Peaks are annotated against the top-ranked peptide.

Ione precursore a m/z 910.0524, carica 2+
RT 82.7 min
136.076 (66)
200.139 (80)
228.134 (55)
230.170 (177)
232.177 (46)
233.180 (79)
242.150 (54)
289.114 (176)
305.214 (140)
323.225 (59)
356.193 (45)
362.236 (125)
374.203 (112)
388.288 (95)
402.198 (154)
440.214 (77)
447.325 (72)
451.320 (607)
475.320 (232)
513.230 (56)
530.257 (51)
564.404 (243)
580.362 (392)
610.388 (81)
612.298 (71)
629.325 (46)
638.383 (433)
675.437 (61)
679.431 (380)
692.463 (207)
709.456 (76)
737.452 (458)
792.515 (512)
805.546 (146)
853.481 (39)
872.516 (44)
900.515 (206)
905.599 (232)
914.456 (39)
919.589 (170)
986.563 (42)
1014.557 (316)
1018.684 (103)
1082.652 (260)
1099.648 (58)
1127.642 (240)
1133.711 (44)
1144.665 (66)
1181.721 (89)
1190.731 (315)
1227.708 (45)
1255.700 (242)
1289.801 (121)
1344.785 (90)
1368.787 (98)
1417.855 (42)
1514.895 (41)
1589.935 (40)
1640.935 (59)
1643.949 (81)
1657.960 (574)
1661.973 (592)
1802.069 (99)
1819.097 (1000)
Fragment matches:
| m/z | ion |
|---|---|
| 451.32 | y1 +K[TMTpro] |
| 564.40 | y2 +L |
| 692.46 | y3 +Q |
| 805.55 | y4 +L |
| 919.59 | y5 +N |
| 1082.65 | y6 +Y |
| 1181.72 | y7 +V |
| 1344.79 | y8 +Y |
| 362.24 | b1 +[TMTpro]-G |
| 475.32 | b2 +L |
| 638.38 | b3 +Y |
| 737.45 | b4 +V |
| 900.52 | b5 +Y |
| 1014.56 | b6 +N |
| 1127.64 | b7 +L |
| 1255.70 | b8 +Q |
| 1368.79 | b9 +L |
| 675.44 | y3-NH3 |
| 447.33 | a2 |
| 610.39 | a3 |
| 709.46 | a4 |
| 872.52 | a5 |
| 986.56 | a6 |
| 1099.65 | a7 |
| 1227.71 | a8 |
| 1819.10 | precursor |
| 200.14 | NL-CO internal |
| 228.13 | NL internal |
| 242.15 | LQ internal |
| 356.19 | NLQ internal |
| 136.08 | immonium Y |
| 305.21 | intact tag |
Putative peptide: [TMTpro]-GLYVYNLQLK[TMTpro] [0.99]
Elemental formula: C74[13C]14H141N15[15N]4O21
Monoisotopic mass: 1818.0901 Da
Bond coverage: 9 of 9
Source protein: WD repeat-containing protein 41 (Wdr41, B2RYI7)
Taxon: Rattus norvegicus

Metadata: The sample analysed here came from Rattus norvegicus. Recorded for this sample: material: hippocampus; time: young adult (8 weeks old at start); tmt mix: ethanol gavage and water gavage rats; fraction: 21. The enzyme used for digestion was trypsin. Source instrument: Q Exactive HF.